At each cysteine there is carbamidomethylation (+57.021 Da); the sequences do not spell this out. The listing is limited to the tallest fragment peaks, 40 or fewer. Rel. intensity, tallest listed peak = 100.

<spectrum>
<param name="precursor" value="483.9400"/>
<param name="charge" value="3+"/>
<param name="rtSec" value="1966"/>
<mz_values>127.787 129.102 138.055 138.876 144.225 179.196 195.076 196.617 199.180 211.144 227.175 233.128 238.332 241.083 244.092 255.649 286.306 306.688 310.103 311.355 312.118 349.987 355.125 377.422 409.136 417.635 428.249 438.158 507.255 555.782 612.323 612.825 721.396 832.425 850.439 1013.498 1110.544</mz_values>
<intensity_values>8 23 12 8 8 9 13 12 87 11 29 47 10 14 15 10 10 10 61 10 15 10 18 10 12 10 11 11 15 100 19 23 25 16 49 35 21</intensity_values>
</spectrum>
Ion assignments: 721.396 y6; 850.439 y7; 1013.498 y8; 507.255 y8++; 1110.544 y9; 555.782 y9++; 612.323 y10++; 227.175 b2; 129.102 y1-H2O; 832.425 y7-H2O; 199.180 a2; 211.144 int LP; 612.825 y10++ isotope
First choice: LLLPYEGKQNFK (90%)
Theoretical neutral mass: 1448.8028 Da | Mass error: -3.2 ppm | Intensity explained: 56% | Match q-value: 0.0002 | Taxon: Flavobacterium johnsoniae | Measured neutral mass: 1448.798 Da | Residues the ladder does not order: G7-K12

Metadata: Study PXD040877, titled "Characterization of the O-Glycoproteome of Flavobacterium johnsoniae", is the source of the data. The sample was taken from Flavobacterium johnsoniae UW101. Recorded for this sample: strain: UW101; extract: SDS-PAGE gel bands, trypsin digest. Proteins were cut into peptides with trypsin. Instrument | Orbitrap Fusion Lumos.